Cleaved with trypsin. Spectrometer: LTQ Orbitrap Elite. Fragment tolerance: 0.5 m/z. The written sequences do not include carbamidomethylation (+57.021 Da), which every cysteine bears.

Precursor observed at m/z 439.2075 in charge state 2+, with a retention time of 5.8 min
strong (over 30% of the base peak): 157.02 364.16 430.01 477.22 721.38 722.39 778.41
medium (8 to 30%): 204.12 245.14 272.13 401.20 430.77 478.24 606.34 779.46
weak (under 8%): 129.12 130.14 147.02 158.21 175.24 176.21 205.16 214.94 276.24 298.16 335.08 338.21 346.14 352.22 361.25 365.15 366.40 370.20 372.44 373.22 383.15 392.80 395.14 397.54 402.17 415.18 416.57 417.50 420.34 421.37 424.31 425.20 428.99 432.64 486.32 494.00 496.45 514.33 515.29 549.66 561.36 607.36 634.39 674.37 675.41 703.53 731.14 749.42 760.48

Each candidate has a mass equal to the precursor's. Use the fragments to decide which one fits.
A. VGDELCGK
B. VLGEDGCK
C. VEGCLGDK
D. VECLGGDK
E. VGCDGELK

A fits best.

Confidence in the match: very high, 99%
Fragment ions:
- 157.02: b2
- 204.12: y2
- 272.13: b3
- 346.14: y3-H2O
- 364.16: y3
- 365.15: y3 13C
- 373.22: a4
- 383.15: b4-H2O
- 401.20: b4
- 402.17: b4 13C
- 430.01: prec-H2O++
- 477.22: y4
- 478.24: y4 13C
- 486.32: a5
- 514.33: b5
- 515.29: b5 13C
- 606.34: y5
- 607.36: y5 13C
- 674.37: b6
- 675.41: b6 13C
- 721.38: y6
- 722.39: y6 13C
- 778.41: y7
- 779.46: y7 13C